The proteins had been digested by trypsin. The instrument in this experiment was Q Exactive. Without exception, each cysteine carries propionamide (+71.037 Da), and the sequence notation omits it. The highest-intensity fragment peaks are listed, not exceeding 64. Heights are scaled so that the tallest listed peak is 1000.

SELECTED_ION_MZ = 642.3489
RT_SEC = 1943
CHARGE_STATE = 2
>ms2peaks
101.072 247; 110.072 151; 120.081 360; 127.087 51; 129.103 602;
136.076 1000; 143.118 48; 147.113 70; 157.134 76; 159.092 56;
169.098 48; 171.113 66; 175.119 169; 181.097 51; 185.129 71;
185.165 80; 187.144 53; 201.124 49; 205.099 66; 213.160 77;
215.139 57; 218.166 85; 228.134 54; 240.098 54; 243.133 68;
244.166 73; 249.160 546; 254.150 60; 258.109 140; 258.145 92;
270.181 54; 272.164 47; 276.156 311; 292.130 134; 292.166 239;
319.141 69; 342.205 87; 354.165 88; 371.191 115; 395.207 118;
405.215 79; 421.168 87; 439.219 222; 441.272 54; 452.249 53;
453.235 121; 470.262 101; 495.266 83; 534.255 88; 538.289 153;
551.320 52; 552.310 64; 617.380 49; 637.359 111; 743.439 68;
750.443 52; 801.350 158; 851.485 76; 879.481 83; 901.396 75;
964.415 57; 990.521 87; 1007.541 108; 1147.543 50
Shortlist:
1. LYQEIVVYKE | 0.99
Molecular formula: C61H94N12O18; Share of listed intensity explained: 45%; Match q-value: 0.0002
Fragment annotation: 101.072 [immonium Q], 136.076 [immonium Y], 249.160 [a2], 258.145 [y2-18], 276.156 [y2], 342.205 [int. EIV], 371.191 [int. QEI], 405.215 [b3], 439.219 [y3], 441.272 [int. EIVV], 470.262 [int. QEIV], 495.266 [y8-18^2], 534.255 [b4], 538.289 [y4], 637.359 [y5], 750.443 [y6], 879.481 [y7], 990.521 [b8-18], 1007.541 [y8]
Probably mixed in: FGNYGSFDYGR, charge 2, m/z 641.78; its peaks: 175.119 [y1], 205.099 [b2], 319.141 [b3], 395.207 [y3], 801.350 [y7], 964.415 [y8]